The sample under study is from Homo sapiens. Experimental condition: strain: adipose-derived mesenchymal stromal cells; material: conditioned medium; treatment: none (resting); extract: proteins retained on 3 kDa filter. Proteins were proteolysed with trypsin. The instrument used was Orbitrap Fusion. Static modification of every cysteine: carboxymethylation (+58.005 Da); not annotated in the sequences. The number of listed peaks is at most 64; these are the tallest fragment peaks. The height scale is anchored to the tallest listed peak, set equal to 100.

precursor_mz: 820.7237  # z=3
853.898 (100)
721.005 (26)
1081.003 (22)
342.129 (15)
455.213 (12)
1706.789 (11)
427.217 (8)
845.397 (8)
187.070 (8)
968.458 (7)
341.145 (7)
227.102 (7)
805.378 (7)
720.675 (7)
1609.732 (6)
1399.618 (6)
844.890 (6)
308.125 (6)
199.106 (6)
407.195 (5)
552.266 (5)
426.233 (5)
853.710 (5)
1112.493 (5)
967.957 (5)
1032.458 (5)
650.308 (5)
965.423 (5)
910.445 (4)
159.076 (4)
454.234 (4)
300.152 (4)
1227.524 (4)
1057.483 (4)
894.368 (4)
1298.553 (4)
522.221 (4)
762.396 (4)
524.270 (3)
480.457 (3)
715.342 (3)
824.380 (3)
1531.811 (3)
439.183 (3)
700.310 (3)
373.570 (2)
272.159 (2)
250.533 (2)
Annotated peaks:
308.125  y2 +CK
407.195  y3 +V
522.221  y4 +D
650.308  y5 +K
965.423  y8 +AED
1112.493  y9 +F
1227.524  y10 +D
1298.553  y11 +A
1399.618  y12 +T
700.310  y12++
1609.732  y14 +PL
805.378  y14++
1706.789  y15 +P
853.898  y15++
910.445  y16++ +L
967.957  y17++ +N[+0.9840]
1032.458  y18++ +E
1081.003  y19++ +P
721.005  y19+++
187.070  b2 +DA
300.152  b3 +I
439.183  y7-NH3++
844.890  y15-H2O++
845.397  y15-NH3++
159.076  a2
272.159  a3
199.106  internal-PE-CO
227.102  internal-PE
342.129  internal-PEN[+0.9840]
455.213  internal-IPEN[+0.9840]
552.266  internal-PEN[+0.9840]LP
968.458  y17++ isotope
Match: DAIPEN[+0.9840]LPPLTADFAEDKDVCK (0.98)
Mods: deamidation on N6
Elemental formula: C107H166N24O40S
Calculated mass: 2459.1414 Da
Share of listed intensity explained: 83%
Organism: Bos taurus